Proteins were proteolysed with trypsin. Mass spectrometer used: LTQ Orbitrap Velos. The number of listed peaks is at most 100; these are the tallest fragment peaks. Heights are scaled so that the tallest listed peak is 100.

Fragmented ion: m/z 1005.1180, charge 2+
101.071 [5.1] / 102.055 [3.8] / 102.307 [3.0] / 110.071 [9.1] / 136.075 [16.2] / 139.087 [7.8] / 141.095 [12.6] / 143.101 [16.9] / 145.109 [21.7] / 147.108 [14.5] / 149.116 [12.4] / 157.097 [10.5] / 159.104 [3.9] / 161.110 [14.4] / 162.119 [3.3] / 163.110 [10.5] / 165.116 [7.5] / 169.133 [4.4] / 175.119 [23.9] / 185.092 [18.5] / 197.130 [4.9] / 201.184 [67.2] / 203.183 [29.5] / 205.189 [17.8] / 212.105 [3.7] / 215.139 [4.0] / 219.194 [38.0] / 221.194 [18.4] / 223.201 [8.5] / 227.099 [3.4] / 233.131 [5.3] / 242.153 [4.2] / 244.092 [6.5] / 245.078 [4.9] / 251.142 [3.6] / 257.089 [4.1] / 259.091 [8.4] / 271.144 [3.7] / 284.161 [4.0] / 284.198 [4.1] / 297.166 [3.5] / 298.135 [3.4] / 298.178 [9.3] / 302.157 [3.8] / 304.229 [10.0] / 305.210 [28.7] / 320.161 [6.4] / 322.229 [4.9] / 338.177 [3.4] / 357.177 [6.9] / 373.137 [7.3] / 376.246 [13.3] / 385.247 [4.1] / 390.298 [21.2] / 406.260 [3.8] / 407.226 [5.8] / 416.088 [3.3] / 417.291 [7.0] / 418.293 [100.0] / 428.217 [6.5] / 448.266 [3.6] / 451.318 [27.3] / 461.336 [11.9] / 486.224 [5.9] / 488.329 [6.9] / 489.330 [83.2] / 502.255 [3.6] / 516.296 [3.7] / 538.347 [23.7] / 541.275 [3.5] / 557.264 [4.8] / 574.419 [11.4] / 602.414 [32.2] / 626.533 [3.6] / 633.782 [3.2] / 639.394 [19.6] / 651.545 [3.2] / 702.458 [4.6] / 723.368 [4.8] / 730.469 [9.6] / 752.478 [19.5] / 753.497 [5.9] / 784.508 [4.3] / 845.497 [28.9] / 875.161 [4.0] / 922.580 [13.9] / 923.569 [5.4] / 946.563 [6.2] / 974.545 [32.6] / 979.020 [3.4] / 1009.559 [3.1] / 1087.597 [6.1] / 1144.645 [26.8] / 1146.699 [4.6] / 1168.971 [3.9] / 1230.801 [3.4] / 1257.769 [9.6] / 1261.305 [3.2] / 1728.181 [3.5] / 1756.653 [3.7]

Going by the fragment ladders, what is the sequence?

The precursor appears at m/z 1005.1180 with charge 2+; its neutral mass is 2008.221 Da.

y series, read from the C-terminus, beginning at water plus a proton (19.018):
y1 451.318: +432.300 = K(+304.21)
y2 538.347: +87.029 = S
y3 639.394: +101.047 = T
y4 752.478: +113.084 = L/I
y6 922.580: +170.102 = possibly A + V, or G + L/I (order not shown)
Beyond the last y ion, up to the whole peptide (MH+): 1086.65 = residues not identified by this step

Reading from the N-terminal end, the b series starts at a proton (1.007):
b1 418.293: +417.286 = L/I with the terminal +304.21
b2 489.330: +71.037 = A
b3 602.414: +113.084 = L/I
b4 730.469: +128.055 = Q
b5 845.497: +115.028 = D
b6 974.545: +129.048 = E
b8 1144.645: +170.100 = possibly A + V, or G + L/I (order not shown)

Joining the ladders at b 974.545 and y 922.580: 113.11 = L/I
Joining the ladders at b 1144.645 and y 922.580: 56.99 = G
Joining the ladders at b 1144.645 and y 752.478: 113.11 = L/I

Result: (+304.21)-LAIQDEIGILTSK(+304.21), 2008.203 Da (calculated). Note that the steps do not separate L from I.

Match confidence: fairly high, 90%
Marked peaks:
b1	418.293
b2	489.330
b6	974.545
b3	602.414
b5	845.497
intact tag	305.210
y1	451.318
b8	1144.645
y2	538.347
a1	390.298
y3	639.394
y4	752.478
y6	922.580
a2	461.336
a3	574.419
b4	730.469
int IQD	357.177
imm Q	101.071
y8-H2O	1146.699
imm E	102.055